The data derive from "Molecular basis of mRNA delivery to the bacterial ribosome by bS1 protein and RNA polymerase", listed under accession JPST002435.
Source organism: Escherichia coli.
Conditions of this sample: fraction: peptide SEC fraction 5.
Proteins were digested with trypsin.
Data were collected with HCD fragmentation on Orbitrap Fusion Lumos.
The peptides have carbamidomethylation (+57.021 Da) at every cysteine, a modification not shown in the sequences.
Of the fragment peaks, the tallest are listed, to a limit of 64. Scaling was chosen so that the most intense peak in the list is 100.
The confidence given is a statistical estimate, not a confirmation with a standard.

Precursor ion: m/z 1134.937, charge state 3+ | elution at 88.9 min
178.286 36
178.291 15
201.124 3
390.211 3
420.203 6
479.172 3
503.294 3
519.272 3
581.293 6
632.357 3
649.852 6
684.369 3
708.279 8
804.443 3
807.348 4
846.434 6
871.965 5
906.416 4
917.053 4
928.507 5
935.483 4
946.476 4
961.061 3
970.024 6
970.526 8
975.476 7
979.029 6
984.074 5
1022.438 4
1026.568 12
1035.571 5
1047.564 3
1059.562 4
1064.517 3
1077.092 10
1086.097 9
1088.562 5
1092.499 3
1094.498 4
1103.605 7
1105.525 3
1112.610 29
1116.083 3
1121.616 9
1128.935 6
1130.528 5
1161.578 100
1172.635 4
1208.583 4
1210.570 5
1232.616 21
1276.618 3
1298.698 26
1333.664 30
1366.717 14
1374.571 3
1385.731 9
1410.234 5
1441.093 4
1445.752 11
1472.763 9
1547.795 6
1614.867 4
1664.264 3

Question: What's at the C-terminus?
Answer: R (arginine).

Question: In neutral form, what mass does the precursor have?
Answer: The calculation (m/z − 1.00728) × 3 returns 3401.789 Da.

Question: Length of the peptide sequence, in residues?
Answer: It contains 32 residues.

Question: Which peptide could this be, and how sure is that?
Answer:
1. LDVSTTESLLIDKAQQLTLTAPEMTALVGGMR (near certain, 99%)

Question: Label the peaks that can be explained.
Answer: 201.12 = a2+; 420.20 = y4+; 519.27 = y5+; 581.29 = y11++; 632.36 = y6+; 804.44 = y8+; 871.97 = b16++; 928.51 = b17++; 935.48 = y9+; 946.48 = b9+; 970.02 = b18-H2O++; 970.53 = b18-NH3++; 979.03 = b18++; 1026.57 = b19-H2O++; 1035.57 = b19++; 1059.56 = b10+; 1064.52 = y10+; 1077.09 = b20-H2O++; 1086.10 = b20++; 1112.61 = b21-H2O++; 1116.08 = y21++; 1121.62 = b21++; 1128.94 = precursor-H2O+++; 1161.58 = y11+; 1172.64 = b11+; 1232.62 = y12+; 1333.66 = y13+; 1547.80 = y15+; 1614.87 = b15+

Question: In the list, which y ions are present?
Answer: y4, y5, y6, y8, y9, y10, y11, y12, y13, y15 and y21.